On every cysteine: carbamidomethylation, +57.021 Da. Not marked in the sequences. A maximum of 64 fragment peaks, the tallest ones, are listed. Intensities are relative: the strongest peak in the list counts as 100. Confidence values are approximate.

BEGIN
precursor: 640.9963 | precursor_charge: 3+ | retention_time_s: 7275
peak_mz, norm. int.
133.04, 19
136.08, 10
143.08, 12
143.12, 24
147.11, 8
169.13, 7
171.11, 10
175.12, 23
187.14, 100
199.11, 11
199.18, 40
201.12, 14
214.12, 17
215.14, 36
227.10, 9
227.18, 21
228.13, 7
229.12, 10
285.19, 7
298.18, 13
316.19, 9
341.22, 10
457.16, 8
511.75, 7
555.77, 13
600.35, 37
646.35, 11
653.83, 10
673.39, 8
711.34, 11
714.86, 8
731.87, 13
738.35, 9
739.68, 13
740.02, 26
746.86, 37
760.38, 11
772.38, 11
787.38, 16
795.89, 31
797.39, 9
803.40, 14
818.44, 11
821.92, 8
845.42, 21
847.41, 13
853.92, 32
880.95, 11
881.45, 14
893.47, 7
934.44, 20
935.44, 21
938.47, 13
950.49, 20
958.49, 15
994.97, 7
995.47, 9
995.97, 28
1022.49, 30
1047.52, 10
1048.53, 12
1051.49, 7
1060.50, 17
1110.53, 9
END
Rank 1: TLTIADNGIGM[Oxidation]TADEVKR
Reliability: secure, 99%
Modified residues: oxidation on M11 | Molecular formula: C79H137N23O30S | Precursor mass error: +2.5 ppm | Intensity explained: 37% | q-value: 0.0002 | Order not fixed by the main ion series: T1-L2, N7-I9, G10-M11, T12-A13, D14-K17
Marked peaks: 187.14 a2, 746.86 y14 2+, 215.14 b2, 853.92 y16 2+, 1022.49 y9, 175.12 y1, 958.49 y9-CH4SO, 803.40 y15 2+, 298.18 b3-H2O, 646.35 y5, 711.34 y13 2+, 818.44 y7, 653.83 y12 2+, 738.35 y14-NH3 2+, 316.19 b3, 821.92 y16-CH4SO 2+, 714.86 y14-CH4SO 2+, 511.75 y9 2+, 228.13 internal GIG

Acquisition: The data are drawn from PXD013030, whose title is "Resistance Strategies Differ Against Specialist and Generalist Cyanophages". Recorded for this sample: organism: Synechococcus; treatment: cyanophage infection. Cleaved with trypsin. Instrument: Q Exactive, HCD.